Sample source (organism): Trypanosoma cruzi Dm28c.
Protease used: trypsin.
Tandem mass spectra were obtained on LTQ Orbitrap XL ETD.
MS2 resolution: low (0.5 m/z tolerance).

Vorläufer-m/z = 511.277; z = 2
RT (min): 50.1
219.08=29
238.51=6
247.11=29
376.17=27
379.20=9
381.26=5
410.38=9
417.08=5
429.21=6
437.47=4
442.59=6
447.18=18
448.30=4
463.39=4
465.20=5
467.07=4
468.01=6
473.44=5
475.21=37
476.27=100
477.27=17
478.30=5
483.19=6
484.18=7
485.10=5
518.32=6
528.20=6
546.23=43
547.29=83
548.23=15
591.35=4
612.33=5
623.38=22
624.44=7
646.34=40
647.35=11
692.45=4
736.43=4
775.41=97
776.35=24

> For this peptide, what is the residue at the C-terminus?
Residue: arginine (R).

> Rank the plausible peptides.
1. FVEVAPFGR (prob. 0.99)

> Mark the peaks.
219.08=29 a_2+
238.51=6 none
247.11=29 b_2+
376.17=27 b_3+
379.20=9 y_3+
381.26=5 none
410.38=9 none
417.08=5 none
429.21=6 none
437.47=4 none
442.59=6 none
447.18=18 none
448.30=4 none
463.39=4 none
465.20=5 none
467.07=4 none
468.01=6 none
473.44=5 none
475.21=37 b_4+
476.27=100 y_4+
477.27=17 y_4+ M+1
478.30=5 none
483.19=6 none
484.18=7 none
485.10=5 none
518.32=6 a_5+
528.20=6 b_5-H2O+
546.23=43 b_5+
547.29=83 y_5+
548.23=15 y_5+ M+1
591.35=4 none
612.33=5 none
623.38=22 none
624.44=7 none
646.34=40 y_6+
647.35=11 y_6+ M+1
692.45=4 none
736.43=4 none
775.41=97 y_7+
776.35=24 y_7+ M+1

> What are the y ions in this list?
y3, y4, y5, y6 and y7.

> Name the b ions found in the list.
b2, b3, b4 and b5.

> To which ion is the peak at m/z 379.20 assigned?
m/z 379.20 represents y_3+, namely the last 3 residues (FGR), charge 1+.

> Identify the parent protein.
Putative 3-oxo-5-alpha-steroid 4-dehydrogenase (C3747_53g18, A0A2V2WUN1), residues 74 to 82; it is shared, with other genes numbering 3.